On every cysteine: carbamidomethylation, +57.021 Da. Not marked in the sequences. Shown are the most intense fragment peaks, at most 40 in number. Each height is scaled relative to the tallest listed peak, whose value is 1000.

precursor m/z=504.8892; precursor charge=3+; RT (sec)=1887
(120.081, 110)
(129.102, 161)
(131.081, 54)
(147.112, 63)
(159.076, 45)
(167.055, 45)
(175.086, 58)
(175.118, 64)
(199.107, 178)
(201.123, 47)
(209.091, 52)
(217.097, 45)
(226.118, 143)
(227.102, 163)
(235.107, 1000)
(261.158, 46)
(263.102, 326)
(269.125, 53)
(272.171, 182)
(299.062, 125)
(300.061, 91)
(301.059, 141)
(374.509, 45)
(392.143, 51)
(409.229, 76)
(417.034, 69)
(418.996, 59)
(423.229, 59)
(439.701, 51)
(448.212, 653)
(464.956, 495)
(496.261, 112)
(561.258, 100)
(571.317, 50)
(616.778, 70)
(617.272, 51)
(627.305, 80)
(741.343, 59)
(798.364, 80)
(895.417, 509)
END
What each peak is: 120.08 = immonium F; 175.12 = y1; 199.11 = int(EP-CO); 209.09 = int(EP-H2O); 227.10 = int(EP); 235.11 = a2; 263.10 = b2; 269.13 = int(PGN); 272.17 = y2; 374.51 = y10+++; 392.14 = b3; 409.23 = y3; 439.70 = y8-NH3++; 448.21 = y8++; 496.26 = y4; 561.26 = y10++; 616.78 = y11-H2O++; 617.27 = y11-NH3++; 627.31 = y5; 741.34 = y6; 798.36 = y7; 895.42 = y8
Candidate: DFEPQ[Deamidated]PGNMSHPR (0.99)
PTMs: deamidation on Q5 | Formula: C64H93N19O22S | Calculated monoisotopic mass: 1511.6463 Da | Precursor error: -0.4 ppm | Cleavages seen: 10 of 12 | Observed mass: 1511.646 Da | Stretches of unproven order: D1-F2, P4-Q5

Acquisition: Taxon: Homo sapiens. Digestion was done with trypsin. Peptides were fragmented with HCD.